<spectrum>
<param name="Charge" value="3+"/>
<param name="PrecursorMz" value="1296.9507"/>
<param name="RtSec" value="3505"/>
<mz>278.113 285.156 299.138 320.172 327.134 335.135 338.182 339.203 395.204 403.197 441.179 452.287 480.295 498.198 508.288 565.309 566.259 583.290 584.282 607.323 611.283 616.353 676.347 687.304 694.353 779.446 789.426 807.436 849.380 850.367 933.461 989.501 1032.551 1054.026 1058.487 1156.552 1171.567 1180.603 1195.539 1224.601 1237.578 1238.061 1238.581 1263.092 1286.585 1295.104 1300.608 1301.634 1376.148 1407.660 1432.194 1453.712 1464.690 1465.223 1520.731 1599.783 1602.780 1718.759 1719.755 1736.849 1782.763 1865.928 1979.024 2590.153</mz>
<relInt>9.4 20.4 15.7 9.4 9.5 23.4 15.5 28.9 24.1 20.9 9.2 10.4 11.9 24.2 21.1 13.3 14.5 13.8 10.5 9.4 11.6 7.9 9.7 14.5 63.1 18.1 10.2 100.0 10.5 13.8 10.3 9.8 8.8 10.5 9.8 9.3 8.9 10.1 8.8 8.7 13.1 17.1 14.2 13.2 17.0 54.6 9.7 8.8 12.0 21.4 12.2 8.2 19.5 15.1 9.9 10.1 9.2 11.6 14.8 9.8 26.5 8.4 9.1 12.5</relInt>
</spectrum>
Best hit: LSHGLGEIPQFSWFHQIEM(+15.99)GYDPQLIYYNGIGY (0.90)
Modified residues: oxidation on M19 | Calculated mass: 3887.8294 Da | Precursor error: +0.2 ppm | Species: Drosophila melanogaster | Measured neutral mass: 3887.830 Da | Peptide ends: one end was not made by the enzyme | Residues whose order the peaks leave open: L1-H3, P9-Q10, F11-F14, Q16-I17, M19-Y21, P23-Q24, Y27-Y33
Fragment matches: internal-YN 278.113 | internal-NGI 285.156 | internal-YY-CO 299.138 | b(3)-H2O 320.172 | internal-YY 327.134 | internal-YNG 335.135 | b(3) 338.182 | internal-IPQ 339.203 | b(4) 395.204 | internal-YYN 441.179 | internal-PQLI 452.287 | a(5) 480.295 | internal-YYNG 498.198 | b(5) 508.288 | b(6) 565.309 | b(7)-H2O 676.347 | b(7) 694.353 | a(8) 779.446 | b(8)-H2O 789.426 | b(8) 807.436 | y(7) 849.380 | b(17) 2+ 989.501 | b(10) 1032.551 | b(18) 2+ 1054.026 | b(21) 2+ 1237.578 | b(22)-NH3 2+ 1286.585 | b(22) 2+ 1295.104 | b(24) 2+ 1407.660 | b(26) 2+ 1520.731 | b(14) 1599.783 | b(15) 1736.849

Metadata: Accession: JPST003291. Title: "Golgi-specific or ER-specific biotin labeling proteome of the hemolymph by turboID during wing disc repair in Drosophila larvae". Species: Drosophila melanogaster. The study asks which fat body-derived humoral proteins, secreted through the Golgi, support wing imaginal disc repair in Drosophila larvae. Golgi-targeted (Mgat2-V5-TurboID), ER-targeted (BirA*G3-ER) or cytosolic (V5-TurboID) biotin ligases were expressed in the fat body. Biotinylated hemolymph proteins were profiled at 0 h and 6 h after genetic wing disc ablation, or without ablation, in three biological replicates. Conditions of this sample: material: larval hemolymph; genotype: fat body Mgat2-V5-TurboID (Golgi-targeted); treatment: wing disc ablation. Enzymatic digestion was performed using trypsin. Instrument and fragmentation method: Q Exactive, HCD.